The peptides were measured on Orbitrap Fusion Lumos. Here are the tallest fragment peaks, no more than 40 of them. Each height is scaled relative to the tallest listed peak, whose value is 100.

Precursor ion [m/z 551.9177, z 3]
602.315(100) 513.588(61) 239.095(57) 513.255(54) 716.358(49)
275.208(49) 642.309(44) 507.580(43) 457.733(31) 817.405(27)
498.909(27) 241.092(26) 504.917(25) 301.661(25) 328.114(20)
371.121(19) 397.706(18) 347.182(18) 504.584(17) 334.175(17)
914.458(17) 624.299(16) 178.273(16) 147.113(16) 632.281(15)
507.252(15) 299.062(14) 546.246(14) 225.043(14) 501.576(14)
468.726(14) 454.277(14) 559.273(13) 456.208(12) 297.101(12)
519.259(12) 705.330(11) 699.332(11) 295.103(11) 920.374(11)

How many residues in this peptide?
It contains 14 residues.

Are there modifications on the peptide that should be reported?
Yes. To be listed: phosphorylation on T6.

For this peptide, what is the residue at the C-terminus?
Lysine, symbol K.

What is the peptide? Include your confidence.
  KEEATT[Phospho]PTNPDDKK (0.95)

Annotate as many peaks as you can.
  147.113 y1 +K
  275.208 y2 +K
  602.315 y5 +PDD
  301.661 y5^2
  716.358 y6 +N
  817.405 y7 +T
  914.458 y8 +P
  457.733 y8^2
  559.273 b5
  699.332 y6-NH3
  642.309 b6-H3PO4
  920.374 b8-H2O
  705.330 b13-H3PO4^2
  519.259 p-H3PO4^3
  546.246 p-NH3^3
  328.114 int(PDD)
  456.208 int(PDDK)